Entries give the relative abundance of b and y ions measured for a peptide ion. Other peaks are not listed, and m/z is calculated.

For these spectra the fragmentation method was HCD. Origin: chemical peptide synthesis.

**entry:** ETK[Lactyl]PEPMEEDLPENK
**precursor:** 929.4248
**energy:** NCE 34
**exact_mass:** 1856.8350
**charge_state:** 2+
Product m/z	Rel. Int.	assignment
147.113	0.16	y(1)
261.156	0.30	y(2)
390.198	0.11	y(3)
431.214	0.21	b(3)
487.251	1.00	y(4)
600.335	0.36	y(5)
601.274	0.09	y(10)²⁺
715.362	0.12	y(6)
973.447	0.13	y(8)
1201.541	0.69	y(10)
1427.636	0.68	y(12)
END

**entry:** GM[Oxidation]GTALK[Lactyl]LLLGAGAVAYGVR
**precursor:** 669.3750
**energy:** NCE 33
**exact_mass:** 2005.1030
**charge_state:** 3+
Product m/z	Rel. Int.	assignment
175.119	0.17	y(1)
205.064	0.04	b(2)
274.187	0.03	y(2)
331.209	0.12	y(3)
374.189	0.17	b(7)²⁺
430.731	0.09	b(8)²⁺
487.273	0.06	b(9)²⁺
494.272	0.25	y(4)
547.254	0.08	b(6)
565.309	0.58	y(5)
572.326	0.05	b(11)²⁺
607.844	0.03	b(12)²⁺
664.378	0.35	y(6)
735.415	0.19	y(7)
747.371	0.16	b(7)
792.436	0.69	y(8)
860.455	0.28	b(8)
863.473	0.18	y(9)
920.495	1.00	y(10)
973.539	0.15	b(9)
1033.579	0.32	y(11)
1086.623	0.04	b(10)
1143.644	0.05	b(11)
1146.663	0.08	y(12)
END

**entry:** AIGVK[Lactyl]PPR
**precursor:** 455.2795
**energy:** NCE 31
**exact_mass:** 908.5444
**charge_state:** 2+
Product m/z	Rel. Int.	assignment
175.119	0.06	y(1)
185.128	0.24	b(2)
242.150	0.14	b(3)
272.172	0.02	y(2)
285.174	0.13	y(4)²⁺
334.708	0.03	y(5)²⁺
341.218	0.03	b(4)
363.219	0.07	y(6)²⁺
369.224	0.40	y(3)
419.761	0.05	y(7)²⁺
541.334	0.01	b(5)
569.341	0.37	y(4)
638.387	0.01	b(6)
668.409	0.06	y(5)
725.430	1.00	y(6)
838.515	0.01	y(7)
END

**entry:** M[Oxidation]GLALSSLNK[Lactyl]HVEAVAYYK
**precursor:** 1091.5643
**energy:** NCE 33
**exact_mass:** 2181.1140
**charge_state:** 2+
Product m/z	Rel. Int.	assignment
147.113	0.24	y(1)
205.064	0.42	b(2)
310.176	0.54	y(2)
318.148	1.00	b(3)
389.185	0.53	b(4)
473.239	0.33	y(3)
502.269	0.10	b(5)
544.277	0.42	y(4)
589.301	0.03	b(6)
620.821	0.03	b(11)²⁺
643.345	0.10	y(5)
670.356	0.04	b(12)²⁺
714.382	0.14	y(6)
734.877	0.08	b(13)²⁺
770.395	0.11	b(14)²⁺
789.417	0.05	b(8)
797.417	0.06	y(13)²⁺
840.933	0.05	y(14)²⁺
843.425	0.27	y(7)
855.448	0.05	b(16)²⁺
897.475	0.04	y(15)²⁺
903.460	0.03	b(9)
932.994	0.09	y(16)²⁺
942.493	0.16	y(8)
1079.552	0.36	y(9)
1240.635	0.08	b(11)
1279.668	0.11	y(10)
1339.704	0.04	b(12)
1393.711	0.21	y(11)
1468.746	0.06	b(13)
1506.795	0.11	y(12)
1539.784	0.06	b(14)
1593.827	0.18	y(13)
1638.852	0.04	b(15)
1680.859	0.35	y(14)
1793.943	0.10	y(15)
1864.980	0.11	y(16)
END

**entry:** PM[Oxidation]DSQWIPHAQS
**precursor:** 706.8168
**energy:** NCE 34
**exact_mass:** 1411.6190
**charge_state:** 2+
Product m/z	Rel. Int.	assignment
234.108	0.03	y(2)
245.095	0.21	b(2)
305.146	0.04	y(3)
360.122	0.20	b(3)
442.204	0.15	y(4)
447.154	0.09	b(4)
539.257	1.00	y(5)
554.748	0.12	b(9)²⁺
575.213	0.14	b(5)
590.266	0.03	b(10)²⁺
652.341	0.16	y(6)
654.296	0.03	b(11)²⁺
761.292	0.18	b(6)
838.421	0.05	y(7)
874.376	0.18	b(7)
971.429	0.03	b(8)
1053.511	0.04	y(9)
1108.488	0.02	b(9)
1168.538	0.06	y(10)
1315.574	0.02	y(11)
END

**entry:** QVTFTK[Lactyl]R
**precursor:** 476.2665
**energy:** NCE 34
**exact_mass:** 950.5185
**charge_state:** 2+
Product m/z	Rel. Int.	assignment
175.119	1.00	y(1)
228.134	0.07	b(2)
312.179	0.05	y(4)²⁺
329.182	0.23	b(3)
375.235	0.21	y(2)
389.211	0.05	b(6)²⁺
476.283	0.90	y(3)
END

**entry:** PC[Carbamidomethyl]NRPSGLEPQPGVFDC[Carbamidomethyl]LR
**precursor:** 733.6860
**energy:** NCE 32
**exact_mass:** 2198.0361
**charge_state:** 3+
Product m/z	Rel. Int.	assignment
175.119	0.19	y(1)
258.091	0.05	b(2)
288.203	0.04	y(2)
356.663	0.03	b(6)²⁺
405.202	0.02	y(6)²⁺
441.716	0.10	b(8)²⁺
448.234	0.16	y(3)
482.239	0.19	y(8)²⁺
506.237	0.48	b(9)²⁺
528.235	0.07	b(4)
554.764	0.18	b(10)²⁺
594.795	0.04	y(10)²⁺
618.793	0.12	b(11)²⁺
695.830	0.07	b(13)²⁺
710.329	0.28	y(5)
715.858	0.02	y(12)²⁺
745.364	0.11	b(14)²⁺
769.341	0.04	b(7)
809.397	0.09	y(6)
836.412	0.12	y(15)²⁺
866.419	0.19	y(7)
882.425	0.14	b(8)
963.472	1.00	y(8)
971.484	0.09	y(17)²⁺
1011.468	0.79	b(9)
1051.499	0.03	y(18)²⁺
1108.520	0.04	b(10)
1188.583	0.17	y(10)
1236.579	0.23	b(11)
1390.653	0.06	b(13)
1489.722	0.04	b(14)
END

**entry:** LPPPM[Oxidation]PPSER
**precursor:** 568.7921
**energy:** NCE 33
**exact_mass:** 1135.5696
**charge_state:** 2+
Product m/z	Rel. Int.	assignment
175.119	0.26	y(1)
211.144	0.33	b(2)
293.153	0.05	y(5)²⁺
308.197	0.05	b(3)
366.671	0.03	y(6)²⁺
415.197	0.24	y(7)²⁺
463.724	1.00	y(8)²⁺
488.246	0.03	y(4)
512.250	0.62	y(9)²⁺
585.299	0.30	y(5)
732.334	0.04	y(6)
829.387	0.40	y(7)
926.440	0.96	y(8)
1023.493	0.05	y(9)
END

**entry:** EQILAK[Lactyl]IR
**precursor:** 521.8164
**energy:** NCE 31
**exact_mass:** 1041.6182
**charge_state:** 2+
Product m/z	Rel. Int.	assignment
175.119	0.19	y(1)
258.108	0.44	b(2)
280.182	0.01	y(4)²⁺
288.203	0.14	y(2)
336.724	0.04	y(5)²⁺
371.193	0.08	b(3)
393.266	0.02	y(6)²⁺
457.295	0.01	y(7)²⁺
484.277	0.01	b(4)
488.319	0.34	y(3)
555.314	0.01	b(5)
559.356	0.89	y(4)
672.440	1.00	y(5)
785.524	0.59	y(6)
868.514	0.01	b(7)
913.583	0.01	y(7)
END

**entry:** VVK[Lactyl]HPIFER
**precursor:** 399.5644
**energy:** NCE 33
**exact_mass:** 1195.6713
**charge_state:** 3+
Product m/z	Rel. Int.	assignment
175.119	0.17	y(1)
199.144	0.02	b(2)
226.119	0.01	y(3)²⁺
268.663	0.01	b(4)²⁺
304.162	0.02	y(2)
331.187	0.06	y(5)²⁺
399.260	0.02	b(3)
399.716	0.09	y(6)²⁺
451.230	0.19	y(3)
499.775	0.04	y(7)²⁺
536.319	0.01	b(4)
549.309	0.01	y(8)²⁺
564.314	0.13	y(4)
633.372	0.01	b(5)
661.367	1.00	y(5)
798.426	0.19	y(6)
998.542	0.01	y(7)
END

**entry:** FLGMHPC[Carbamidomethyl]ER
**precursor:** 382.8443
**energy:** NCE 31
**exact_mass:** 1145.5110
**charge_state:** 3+
Product m/z	Rel. Int.	assignment
175.119	0.11	y(1)
261.160	0.05	b(2)
281.126	0.14	y(4)²⁺
293.644	0.01	b(5)²⁺
304.162	0.03	y(2)
318.181	0.01	b(3)
342.170	0.01	b(6)²⁺
349.656	0.39	y(5)²⁺
415.176	0.06	y(6)²⁺
443.687	0.44	y(7)²⁺
449.222	0.01	b(4)
464.192	0.07	y(3)
500.229	0.24	y(8)²⁺
561.245	1.00	y(4)
586.281	0.01	b(5)
698.304	0.11	y(5)
829.344	0.01	y(6)
886.366	0.03	y(7)
END

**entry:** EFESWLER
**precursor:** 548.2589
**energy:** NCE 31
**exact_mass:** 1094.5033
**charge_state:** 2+
Product m/z	Rel. Int.	assignment
175.119	0.56	y(1)
277.118	0.15	b(2)
302.166	0.03	y(4)²⁺
304.162	0.46	y(2)
345.682	0.01	y(5)²⁺
406.161	0.02	b(3)
410.203	0.01	y(6)²⁺
417.246	0.71	y(3)
483.738	0.01	y(7)²⁺
493.193	0.01	b(4)
603.325	0.57	y(4)
690.357	1.00	y(5)
792.356	0.01	b(6)
819.400	0.67	y(6)
921.399	0.01	b(7)
966.468	0.02	y(7)
END

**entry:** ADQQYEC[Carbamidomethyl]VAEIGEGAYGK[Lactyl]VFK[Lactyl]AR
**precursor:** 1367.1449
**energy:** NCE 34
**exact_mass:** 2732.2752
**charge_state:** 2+
Product m/z	Rel. Int.	assignment
175.119	0.20	y(1)
187.071	0.04	b(2)
246.156	0.13	y(2)
315.130	0.12	b(3)
443.188	0.16	b(4)
446.272	0.11	y(3)
593.341	0.25	y(4)
606.252	0.11	b(5)
692.409	0.17	y(5)
735.294	0.07	b(6)
892.525	0.07	y(6)
949.547	0.23	y(7)
1112.610	0.22	y(8)
1183.647	0.09	y(9)
1240.668	0.37	y(10)
1369.711	0.12	y(11)
1426.733	1.00	y(12)
1539.817	0.26	y(13)
1668.859	0.23	y(14)
1739.896	0.36	y(15)
1838.965	0.08	y(16)
END

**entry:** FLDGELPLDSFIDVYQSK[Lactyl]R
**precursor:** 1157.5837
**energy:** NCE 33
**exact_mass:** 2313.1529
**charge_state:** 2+
Product m/z	Rel. Int.	assignment
175.119	0.42	y(1)
261.160	0.31	b(2)
375.235	0.05	y(2)
376.187	0.17	b(3)
433.208	0.08	b(4)
462.267	0.25	y(3)
562.251	0.15	b(5)
590.326	0.13	y(4)
753.389	0.29	y(5)
852.457	0.70	y(6)
967.484	0.37	y(7)
1080.568	0.19	y(8)
1227.637	0.15	y(9)
1314.669	0.53	y(10)
1429.696	0.28	y(11)
1542.780	0.07	y(12)
1639.833	1.00	y(13)
1752.917	0.09	y(14)
END